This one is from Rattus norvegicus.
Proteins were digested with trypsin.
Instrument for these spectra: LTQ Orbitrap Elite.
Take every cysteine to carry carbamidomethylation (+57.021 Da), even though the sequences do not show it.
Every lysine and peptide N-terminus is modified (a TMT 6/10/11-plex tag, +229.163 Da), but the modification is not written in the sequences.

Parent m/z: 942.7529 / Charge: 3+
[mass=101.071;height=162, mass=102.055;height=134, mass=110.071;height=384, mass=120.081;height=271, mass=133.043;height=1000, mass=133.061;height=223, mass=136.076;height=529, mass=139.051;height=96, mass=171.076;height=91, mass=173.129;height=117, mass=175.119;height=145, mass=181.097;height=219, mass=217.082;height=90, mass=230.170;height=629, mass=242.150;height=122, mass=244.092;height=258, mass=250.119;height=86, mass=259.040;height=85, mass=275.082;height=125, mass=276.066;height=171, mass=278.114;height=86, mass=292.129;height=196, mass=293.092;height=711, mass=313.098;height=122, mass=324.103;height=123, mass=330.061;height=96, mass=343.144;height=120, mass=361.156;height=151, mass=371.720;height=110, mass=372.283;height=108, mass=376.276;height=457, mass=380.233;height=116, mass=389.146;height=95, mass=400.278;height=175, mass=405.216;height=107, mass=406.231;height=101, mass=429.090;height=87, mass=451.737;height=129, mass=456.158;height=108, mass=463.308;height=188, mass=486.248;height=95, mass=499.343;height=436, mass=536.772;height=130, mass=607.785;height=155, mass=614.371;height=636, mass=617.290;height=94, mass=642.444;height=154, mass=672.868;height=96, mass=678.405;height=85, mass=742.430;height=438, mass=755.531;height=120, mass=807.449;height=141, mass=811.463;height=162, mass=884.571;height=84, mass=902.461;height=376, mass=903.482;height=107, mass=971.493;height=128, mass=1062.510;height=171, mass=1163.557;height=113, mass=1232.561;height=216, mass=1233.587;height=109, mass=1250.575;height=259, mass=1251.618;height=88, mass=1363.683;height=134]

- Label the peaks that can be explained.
  y1 at 133.061 | y2 at 293.092 | y3 at 456.158 | b2 at 400.278 | b3 at 499.343 | b4 at 614.371 | b5 at 742.430 | b6 at 902.461 | b9 at 1250.575 | y2-H2O at 275.082 | y2-NH3 at 276.066 | b9-H2O at 1232.561 | a2 at 372.283 | int SIC-H2O at 343.144 | int SIC at 361.156 | int LYQ at 405.216 | imm(Q) at 101.071 | imm(E) at 102.055 | imm(C(cam)) at 133.043 | imm(Y) at 136.076 | tag ion at 230.170

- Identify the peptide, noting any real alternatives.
  GIVDQCCTSICSLYQLENYCN
Conf.: near certain

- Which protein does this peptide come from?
  Insulin-1 (Ins1, P01322), residues 90 to 110; number of other genes with the same peptide: 2.